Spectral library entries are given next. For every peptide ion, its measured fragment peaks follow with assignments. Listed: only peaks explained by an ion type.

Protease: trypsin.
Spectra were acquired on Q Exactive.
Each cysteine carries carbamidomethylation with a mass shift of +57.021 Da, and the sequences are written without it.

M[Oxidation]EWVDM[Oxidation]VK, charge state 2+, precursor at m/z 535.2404
102.055 = 9% imm E
104.053 = 5% imm M
129.103 = 100% y1-H2O
130.087 = 46% y1-NH3
147.113 = 86% y1
159.092 = 67% imm W
213.087 = 11% b2-CH4SO
228.172 = 5% y2-H2O
246.182 = 30% y2
249.091 = 46% a2
259.075 = 14% b2-H2O
277.086 = 23% b2
329.220 = 25% y3-CH4SO
362.139 = 29% int. VDM[Oxidation]
393.217 = 15% y3
399.166 = 19% b3-CH4SO
401.180 = 5% int. WVD
415.199 = 3% int. EWV
444.246 = 38% y4-CH4SO
463.165 = 13% b3
498.235 = 3% b4-CH4SO
508.246 = 40% y4
543.314 = 53% y5-CH4SO
548.222 = 4% int. WVDM[Oxidation]
607.314 = 47% y5
729.396 = 47% y6-CH4SO
793.396 = 14% y6
Certainty: secure, 99%

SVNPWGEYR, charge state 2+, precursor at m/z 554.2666
136.076 = 9% imm Y
158.093 = 6% y1-NH3
159.113 = 100% a2
175.119 = 16% y1
187.108 = 23% b2
256.145 = 10% int. PW-CO
284.141 = 4% int. PW
321.154 = 4% y2-NH3
338.184 = 38% y2
347.152 = 3% y5-NH3++
404.192 = 11% y6++
524.247 = 46% y4
693.300 = 4% y5-NH3
710.328 = 24% y5
807.384 = 81% y6
921.424 = 21% y7
Certainty: secure, 99%

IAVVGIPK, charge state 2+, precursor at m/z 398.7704
129.103 = 26% y1-H2O
130.086 = 8% y1-NH3
143.118 = 12% int. AV-CO
147.113 = 18% y1
157.134 = 40% a2
171.113 = 7% int. AV
171.150 = 8% int. VV-CO
185.129 = 37% b2
199.145 = 10% int. VV
226.156 = 17% y2-H2O
244.166 = 100% y2
256.166 = 16% int. VVG
284.195 = 2% b3
327.203 = 19% int. AVVG
414.272 = 2% y4
513.340 = 7% y5
612.405 = 6% y6
683.443 = 10% y7
Certainty: secure, 99%

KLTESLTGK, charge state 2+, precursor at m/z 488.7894
101.108 = 7% a1
102.056 = 4% imm E
129.103 = 100% y1-H2O
130.087 = 16% y1-NH3
147.113 = 18% y1
187.108 = 2% y2-NH3
201.123 = 4% y4-NH3++
204.135 = 22% y2
224.177 = 1% b2-H2O
225.160 = 2% b2-NH3
242.186 = 3% b2
300.120 = 4% int. TES-H2O
305.183 = 22% y3
318.130 = 7% int. TES
418.268 = 3% y4
431.215 = 2% int. LTES
505.299 = 10% y5
634.342 = 2% y6
735.389 = 30% y7
848.472 = 14% y8
Certainty: secure, 99%

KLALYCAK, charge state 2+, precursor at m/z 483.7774
101.108 = 6% a1
129.103 = 100% y1-H2O
130.087 = 11% y1-NH3
133.043 = 6% imm C(cam)
136.076 = 25% imm Y
147.113 = 13% y1
200.140 = 2% y2-H2O
201.124 = 1% y2-NH3
218.150 = 14% y2
224.177 = 6% b2-H2O
225.160 = 3% b2-NH3
242.187 = 3% b2
298.213 = 7% int. LAL
348.192 = 5% int. ALY
360.170 = 2% y3-H2O
361.152 = 1% y3-NH3
378.182 = 31% y3
395.140 = 2% int. YCA
437.187 = 2% int. LYC
508.224 = 4% int. ALYC
541.245 = 21% y4
589.371 = 1% b5
654.332 = 9% y5
725.367 = 21% y6
838.446 = 12% y7
Certainty: secure, 99%